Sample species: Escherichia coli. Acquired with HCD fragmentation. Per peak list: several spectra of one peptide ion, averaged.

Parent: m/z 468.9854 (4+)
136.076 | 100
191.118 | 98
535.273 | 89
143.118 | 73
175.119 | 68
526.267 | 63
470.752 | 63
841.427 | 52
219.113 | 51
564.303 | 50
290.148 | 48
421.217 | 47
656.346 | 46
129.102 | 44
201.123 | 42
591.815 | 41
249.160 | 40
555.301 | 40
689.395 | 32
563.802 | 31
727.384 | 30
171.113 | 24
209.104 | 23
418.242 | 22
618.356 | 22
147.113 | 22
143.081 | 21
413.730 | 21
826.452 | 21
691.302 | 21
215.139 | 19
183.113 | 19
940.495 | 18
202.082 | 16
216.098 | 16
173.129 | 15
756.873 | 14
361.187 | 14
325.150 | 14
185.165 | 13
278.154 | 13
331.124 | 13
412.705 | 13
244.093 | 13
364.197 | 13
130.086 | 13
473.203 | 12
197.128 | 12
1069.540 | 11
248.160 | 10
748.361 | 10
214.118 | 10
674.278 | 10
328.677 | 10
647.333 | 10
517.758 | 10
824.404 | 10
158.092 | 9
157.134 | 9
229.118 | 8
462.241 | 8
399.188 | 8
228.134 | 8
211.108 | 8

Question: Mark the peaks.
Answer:
- 191.118: a2+
- 535.273: y9++
- 175.119: y1+
- 526.267: y9-H2O++
- 470.752: y8++
- 841.427: y7+
- 219.113: b2+
- 290.148: b3+
- 421.217: y7++
- 656.346: y5+
- 201.123: internal-EV-CO
- 591.815: y10++
- 555.301: y4+
- 727.384: y6+
- 418.242: y3+
- 143.081: internal-AA
- 691.302: b7+
- 940.495: y8+
- 202.082: internal-SN
- 216.098: internal-NE-CO
- 756.873: y13++
- 361.187: b4+
- 278.154: y4++
- 331.124: internal-SNE
- 412.705: y7-NH3++
- 244.093: internal-NE
- 364.197: y6++
- 1069.540: y9+
- 748.361: y13-NH3++
- 214.118: internal-VN
- 674.278: b7-NH3+
- 328.677: y5++
- 647.333: y11-H2O++
- 824.404: y7-NH3+
- 158.092: y1-NH3+
- 229.118: internal-EV
- 462.241: y8-NH3++
- 211.108: internal-EV-H2O

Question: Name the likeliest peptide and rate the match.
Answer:
1. AFAASNELEVNATHKDR: 0.99

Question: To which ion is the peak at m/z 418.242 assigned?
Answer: That's y3+ at m/z 418.242, in other words the last 3 residues (KDR), charge 1+.

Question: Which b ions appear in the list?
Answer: b2, b3, b4 and b7.

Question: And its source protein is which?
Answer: Aconitate hydratase A (acnA, P25516), residues 392 to 408.

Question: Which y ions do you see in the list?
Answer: y1, y3, y4, y5, y6, y7, y8, y9, y10 and y13.